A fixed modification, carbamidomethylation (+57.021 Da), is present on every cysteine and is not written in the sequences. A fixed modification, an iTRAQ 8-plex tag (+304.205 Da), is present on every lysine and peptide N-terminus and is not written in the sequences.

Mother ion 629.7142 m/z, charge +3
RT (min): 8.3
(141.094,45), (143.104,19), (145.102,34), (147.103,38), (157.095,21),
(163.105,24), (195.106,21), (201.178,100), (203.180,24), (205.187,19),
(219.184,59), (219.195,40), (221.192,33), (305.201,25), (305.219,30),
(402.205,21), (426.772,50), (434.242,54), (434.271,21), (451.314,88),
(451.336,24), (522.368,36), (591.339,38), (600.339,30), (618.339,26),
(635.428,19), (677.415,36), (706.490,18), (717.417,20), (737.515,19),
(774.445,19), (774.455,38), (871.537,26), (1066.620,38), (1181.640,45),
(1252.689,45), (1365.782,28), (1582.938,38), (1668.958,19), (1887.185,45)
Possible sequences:
1. KDVDDAIAK [0.99]
Molecular formula: C62[13C]21H143N20[15N]3O25
Calculated mass: 1886.1241 Da
Mass error: -1.8 ppm
Matched intensity: 30%
Cleavages seen: 7 of 8
Observed mass: 1886.121 Da
Order not shown by the fragments: V3-D4
Explained peaks:
| m/z | ion |
|---|---|
| 426.772 | b(2)^2 |
| 451.314 | y(1) |
| 591.339 | b(5)^2 |
| 618.339 | b(6)-NH3^2 |
| 635.428 | y(3) |
| 706.490 | y(4) |
| 737.515 | b(1) |
| 1066.620 | b(4) |
| 1181.640 | b(5) |
| 1252.689 | b(6) |
| 1365.782 | b(7) |

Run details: Organism(s): Arachis hypogaea. The sample: run type: fraction series; material: shell; extract: high-pH reversed-phase peptide fraction; itraq channels: mixed treatment conditions. Digestion of the proteins employed trypsin. The data come from TripleTOF 5600.